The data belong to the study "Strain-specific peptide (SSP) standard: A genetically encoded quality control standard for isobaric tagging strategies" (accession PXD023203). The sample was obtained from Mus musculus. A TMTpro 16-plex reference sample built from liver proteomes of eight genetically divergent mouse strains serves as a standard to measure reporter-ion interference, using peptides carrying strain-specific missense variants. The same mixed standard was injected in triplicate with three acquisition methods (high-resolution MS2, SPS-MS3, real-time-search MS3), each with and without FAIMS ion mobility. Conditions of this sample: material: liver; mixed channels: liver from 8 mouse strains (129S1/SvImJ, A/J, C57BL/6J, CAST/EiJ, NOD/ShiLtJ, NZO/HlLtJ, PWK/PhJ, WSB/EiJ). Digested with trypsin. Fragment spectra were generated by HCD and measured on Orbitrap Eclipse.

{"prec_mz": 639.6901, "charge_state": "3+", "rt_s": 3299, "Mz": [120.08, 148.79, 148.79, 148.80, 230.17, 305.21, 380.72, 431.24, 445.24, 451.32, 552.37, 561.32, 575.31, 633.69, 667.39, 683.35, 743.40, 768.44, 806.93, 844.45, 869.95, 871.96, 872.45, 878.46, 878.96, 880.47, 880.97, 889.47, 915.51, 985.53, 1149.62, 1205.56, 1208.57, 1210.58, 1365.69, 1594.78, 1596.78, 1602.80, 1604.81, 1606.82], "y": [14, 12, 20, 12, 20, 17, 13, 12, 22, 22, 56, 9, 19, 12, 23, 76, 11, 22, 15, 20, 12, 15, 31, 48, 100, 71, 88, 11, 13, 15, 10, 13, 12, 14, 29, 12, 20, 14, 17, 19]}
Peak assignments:
451.32: y1
552.37: y2
667.39: y3
768.44: y4
915.51: y5
380.72: b4++
889.47: b5
445.24: b5++
1149.62: b7
575.31: b7++
1365.69: b9
683.35: b9++
743.40: b4-NH3
872.45: b5-NH3
985.53: b6-NH3
633.69: parent-H2O+++
120.08: Imm-F
305.21: cleaved tag
Best candidate: [TMTpro]-PSRDELFTDTK[TMTpro]
Match confidence: 99%
Mods: a TMTpro tag on the N-terminus and a TMTpro tag on K11 | Bonds covered: 7 of 10 | Taxon: Mus musculus | Precursor neutral mass: 1916.048 Da